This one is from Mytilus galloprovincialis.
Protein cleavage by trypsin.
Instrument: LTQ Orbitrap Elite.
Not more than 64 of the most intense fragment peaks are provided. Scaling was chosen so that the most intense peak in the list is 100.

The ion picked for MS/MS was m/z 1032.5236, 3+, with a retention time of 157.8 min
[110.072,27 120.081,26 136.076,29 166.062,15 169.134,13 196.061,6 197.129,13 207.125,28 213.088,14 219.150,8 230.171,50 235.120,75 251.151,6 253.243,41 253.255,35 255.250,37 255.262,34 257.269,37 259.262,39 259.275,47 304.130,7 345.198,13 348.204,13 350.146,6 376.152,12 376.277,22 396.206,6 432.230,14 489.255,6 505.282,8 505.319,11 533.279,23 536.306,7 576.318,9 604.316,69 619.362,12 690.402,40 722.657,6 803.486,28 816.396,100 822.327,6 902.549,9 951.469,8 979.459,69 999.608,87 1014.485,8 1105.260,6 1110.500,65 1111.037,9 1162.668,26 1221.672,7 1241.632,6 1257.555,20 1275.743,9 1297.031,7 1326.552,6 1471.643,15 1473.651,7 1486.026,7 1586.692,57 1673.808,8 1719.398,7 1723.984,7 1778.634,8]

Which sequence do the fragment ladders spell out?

With m/z 1032.5236 and charge 3+, the precursor has a neutral mass of 3094.549 Da.

y series, read from the C-terminus, starting from water plus a proton (19.018):
y1 376.277: +357.259 = K(+229.16)
y2 505.319: +129.042 = E
y3 619.362: +114.043 = N
y4 690.402: +71.040 = A
y5 803.486: +113.084 = L/I
y6 902.549: +99.063 = V
y7 999.608: +97.059 = P
y8 1162.668: +163.060 = Y
y9 1275.743: +113.075 = L/I
From the end of the y ladder to the whole peptide (MH+): 1819.81 = a gap that this step does not resolve

Take a proton (1.007) as the start and read the b series from the N-terminus:
b1 345.198: +344.191 = D with the terminal +229.16
b2 432.230: +87.032 = S
b3 533.279: +101.049 = T
b4 604.316: +71.037 = A
b6 816.396: +212.080 = tentatively D + P, order unknown
b7 979.459: +163.063 = Y
b8 1110.500: +131.041 = M
b(n) 1586.692: +476.192 = a gap that this step does not resolve

Across the two ladders, b 1586.692 to the complement of y 1275.743: 234.13 = tentatively H + P, order unknown

Putting the steps together: (tmt)-DSTA(212.080 Da)YM(476.192 Da)(234.13 Da)LYPVLANEK(tmt). This is not a full sequence. Each L may be isoleucine.

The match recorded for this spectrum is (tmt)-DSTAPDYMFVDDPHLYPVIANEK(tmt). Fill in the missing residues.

212.080 Da is PD, whose residues add up to 212.080.
476.192 Da is FVDD, whose residues add up to 476.191.
234.13 Da is PH, whose residues add up to 234.112.
The whole peptide comes to 3094.536 Da, against 3094.549 measured.

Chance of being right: 0.99
Peak annotations: 816.396 [b6] | 999.608 [y7] | 235.120 [internal-PH] | 979.459 [b7] | 604.316 [b4] | 1110.500 [b8] | 1586.692 [b12] | 230.171 [cleaved tag] | 690.402 [y4] | 136.076 [immonium Y] | 803.486 [y5] | 207.125 [internal-PH-28] | 110.072 [immonium H] | 120.081 [immonium F] | 1162.668 [y8] | 533.279 [b3] | 376.277 [y1] | 213.088 [internal-PD] | 432.230 [b2] | 169.134 [internal-PV-28] | 197.129 [internal-PV] | 348.204 [internal-PHL] | 345.198 [b1] | 376.152 [internal-PDY] | 619.362 [y3] | 505.319 [y2] | 1275.743 [y9] | 576.318 [a4] | 902.549 [y6] | 505.282 [a3] | 951.469 [a7] | 350.146 [internal-DPH] | 251.151 [internal-HL]